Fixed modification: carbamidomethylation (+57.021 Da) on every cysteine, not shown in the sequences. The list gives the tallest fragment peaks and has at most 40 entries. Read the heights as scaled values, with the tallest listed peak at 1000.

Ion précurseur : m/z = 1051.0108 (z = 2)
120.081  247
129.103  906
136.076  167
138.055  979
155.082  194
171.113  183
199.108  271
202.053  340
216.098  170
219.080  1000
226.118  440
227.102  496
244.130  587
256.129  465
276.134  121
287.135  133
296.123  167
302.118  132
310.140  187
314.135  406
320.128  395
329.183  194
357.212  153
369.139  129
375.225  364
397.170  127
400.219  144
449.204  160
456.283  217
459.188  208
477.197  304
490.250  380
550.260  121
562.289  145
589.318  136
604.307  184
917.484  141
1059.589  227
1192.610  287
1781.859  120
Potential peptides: {"AM(ox)TPESYIGFASQLVDKLD": "90%"}
Modified residues: oxidation on M2
Formula: C93H145N21O32S
Precursor mass error: -0.7 ppm
Intensity explained: 49%
Bond coverage: 7 of 18
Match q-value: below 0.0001
From protein: Adenylosuccinate lyase (purB, B4EVG0)
Residues: 438-456
Order not fixed by the main ion series: A1-M2, P4-I8, G9-A11, S12-L14, K17-D19
Matched peaks: [(375.23, "y3"), (490.25, "y4"), (589.32, "y5"), (917.48, "y8"), (1192.61, "y11"), (219.08, "b2"), (320.13, "b3"), (357.21, "y3-H2O"), (155.08, "b2-CH4SO"), (256.13, "b3-CH4SO"), (302.12, "b3-H2O"), (276.13, "internal GFA"), (287.14, "internal ASQ"), (296.12, "internal PES-H2O"), (314.14, "internal PES"), (329.18, "internal SQL"), (400.22, "internal ASQL"), (456.28, "internal LVDK"), (477.20, "internal PESY"), (120.08, "imm. F"), (136.08, "imm. Y")]

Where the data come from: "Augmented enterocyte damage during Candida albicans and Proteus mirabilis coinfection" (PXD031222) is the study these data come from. The study covers Candida albicans and Proteus mirabilis HI4320. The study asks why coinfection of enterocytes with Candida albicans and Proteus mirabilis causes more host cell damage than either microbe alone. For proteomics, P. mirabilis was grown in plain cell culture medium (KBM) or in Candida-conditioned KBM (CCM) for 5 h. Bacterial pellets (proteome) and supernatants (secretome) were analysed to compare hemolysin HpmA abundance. Sample details: strain: HI4320; medium: KBM cell culture medium; treatment: none (unconditioned medium); time: 5 h. Digest: trypsin. Data were collected on Q Exactive HF.